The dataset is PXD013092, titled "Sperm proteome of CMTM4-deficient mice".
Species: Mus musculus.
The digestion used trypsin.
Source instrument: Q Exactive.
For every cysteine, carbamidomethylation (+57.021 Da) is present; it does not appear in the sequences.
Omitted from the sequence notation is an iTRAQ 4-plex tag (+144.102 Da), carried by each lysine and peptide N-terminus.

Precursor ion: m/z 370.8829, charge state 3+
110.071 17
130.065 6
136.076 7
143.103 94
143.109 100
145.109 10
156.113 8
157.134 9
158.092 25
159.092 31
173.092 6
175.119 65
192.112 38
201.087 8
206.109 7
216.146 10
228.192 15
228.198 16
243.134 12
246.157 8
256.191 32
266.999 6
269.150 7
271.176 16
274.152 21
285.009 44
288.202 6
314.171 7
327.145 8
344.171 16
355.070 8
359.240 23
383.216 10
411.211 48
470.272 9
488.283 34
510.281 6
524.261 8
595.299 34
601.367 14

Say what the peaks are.
110.07 is imm(H), 145.11 is intact tag, 158.09 is y1-NH3, 175.12 is y1, 206.11 is b2^2, 246.16 is a1, 271.18 is y2-NH3, 274.15 is b1, 288.20 is y2, 314.17 is internal IEA, 359.24 is y3, 383.22 is a2, 411.21 is b2, 470.27 is y4-H2O, 488.28 is y4, 510.28 is b3, 601.37 is y5

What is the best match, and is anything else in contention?
EHVIEALR
Estimated probability: 99%
Also possible: nothing close

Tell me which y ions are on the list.
y1, y2, y3, y4 and y5.

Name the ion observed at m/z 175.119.
The peak at m/z 175.119 is the ion y1, which here means the last residue (R), charge 1+.

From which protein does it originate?
Large ribosomal subunit protein uL16-like (Rpl10l, P86048), residues 146 to 153; it is shared, with other genes numbering 2.